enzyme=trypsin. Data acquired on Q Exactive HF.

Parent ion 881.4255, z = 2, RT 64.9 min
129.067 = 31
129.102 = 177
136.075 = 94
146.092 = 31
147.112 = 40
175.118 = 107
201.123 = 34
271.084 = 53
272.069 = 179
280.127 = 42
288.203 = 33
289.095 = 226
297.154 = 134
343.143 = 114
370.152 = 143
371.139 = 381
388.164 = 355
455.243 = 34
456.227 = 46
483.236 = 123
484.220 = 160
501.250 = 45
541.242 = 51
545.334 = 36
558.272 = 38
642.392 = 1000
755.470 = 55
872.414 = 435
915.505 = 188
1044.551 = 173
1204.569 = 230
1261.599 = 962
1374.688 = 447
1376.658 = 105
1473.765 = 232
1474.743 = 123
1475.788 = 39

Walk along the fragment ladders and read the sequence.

The neutral mass calculated from the precursor m/z 881.4255 and charge 2+ is 1760.836 Da.

y series, C-terminal residue first, counted from water plus a proton (19.018):
y1 175.118: +156.100 = R
y2 288.203: +113.085 = L/I
y ion 545.334: +257.131 = a gap that fits A + W, or E + K, or R + T (order open)
y ion 642.392: +97.058 = P
y ion 755.470: +113.078 = L/I
y ion 915.505: +160.035 = C(+57.02)
y ion 1044.551: +129.046 = E
y ion 1204.569: +160.018 = C(+57.02)
y ion 1261.599: +57.030 = G
y ion 1374.688: +113.089 = L/I
y ion 1473.765: +99.077 = V
Remaining mass between the last y ion and MH+: 288.08 = a gap that fits C(+57.02) + Q (order open)

b series, N-terminal end first, starting from the mass of a proton (1.007):
b2 289.095: +288.088 = a gap that fits C(+57.02) + Q (order open)
b3 388.164: +99.069 = V
b4 501.250: +113.086 = L/I
b5 558.272: +57.022 = G

Reading, N- to C-terminus: [288.088]VLGC(cam)EC(cam)LP[257.131]LR (unresolved stretches are given as masses). I and L are not distinguished.

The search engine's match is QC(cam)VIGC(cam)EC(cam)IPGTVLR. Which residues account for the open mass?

QC(cam) weighs 288.089, for the gap of 288.088.
GTV weighs 257.138, for the gap of 257.131.
Total: 1760.837 Da calculated, 1760.836 Da from the precursor.

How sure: 99%
Assignments:
y6 642.392
y11 1261.599
y12 1374.688
precursor-H2O(2+) 872.414
b3-NH3 371.139
b3 388.164
y13 1473.765
y10 1204.569
b2 289.095
y8 915.505
b2-NH3 272.069
y9 1044.551
b4-NH3 484.220
b3-H2O 370.152
b4-H2O 483.236
y1 175.118
y7 755.470
b2-H2O 271.084
b5-NH3 541.242
b4 501.250
b5 558.272
y5 545.334
int TV 201.123
y2 288.203